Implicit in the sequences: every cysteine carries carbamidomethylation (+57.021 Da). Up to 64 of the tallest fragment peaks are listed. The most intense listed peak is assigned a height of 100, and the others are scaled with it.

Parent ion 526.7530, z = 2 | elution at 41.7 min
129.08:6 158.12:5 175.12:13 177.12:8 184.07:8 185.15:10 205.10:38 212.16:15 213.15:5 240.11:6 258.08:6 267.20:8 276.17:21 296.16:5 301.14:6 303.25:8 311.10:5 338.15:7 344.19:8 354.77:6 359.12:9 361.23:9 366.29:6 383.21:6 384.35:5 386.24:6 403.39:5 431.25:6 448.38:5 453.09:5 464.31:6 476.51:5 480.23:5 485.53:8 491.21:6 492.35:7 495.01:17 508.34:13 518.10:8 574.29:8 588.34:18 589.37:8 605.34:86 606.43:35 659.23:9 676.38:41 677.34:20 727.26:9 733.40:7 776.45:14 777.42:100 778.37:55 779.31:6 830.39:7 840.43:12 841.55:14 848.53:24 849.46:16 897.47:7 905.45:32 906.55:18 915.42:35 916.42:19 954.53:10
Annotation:
* 175.12 = y1 +R
* 361.23 = y2 +W
* 508.34 = y3 +F
* 605.34 = y4 +P
* 303.25 = y4(2+)
* 676.38 = y5 +A
* 777.42 = y6 +T
* 848.53 = y7 +A
* 905.45 = y8 +G
* 205.10 = b2 +M(ox)G
* 276.17 = b3 +A
* 158.12 = y1-NH3
* 344.19 = y2-NH3
* 491.21 = y3-NH3
* 588.34 = y4-NH3
* 830.39 = y7-H2O
* 258.08 = b3-H2O
* 359.12 = b4-H2O
* 177.12 = a2
* 518.10 = prec-H2O(2+)
* 589.37 = y4-NH3+i
* 606.43 = y4+i
* 677.34 = y5+i
* 778.37 = y6+i
* 849.46 = y7+i
* 906.55 = y8+i
Top hit: M(ox)GATAPFWR
Match probability: 0.99
Calculated monoisotopic mass: 1051.4909 Da
Bond coverage: 8 of 8
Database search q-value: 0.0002

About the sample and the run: Sample origin: Arabidopsis thaliana. Sample conditions: treatment: CLE45 peptide; material: roots; dose: 20 nM; time: 3 h treatment; extract: anti-GFP immunoprecipitate, gel lane 15-250 kDa. Digestion enzyme: trypsin. Measurements were performed with Orbitrap Fusion as the instrument. Fragments were measured at unit resolution, so match them within 0.5 m/z.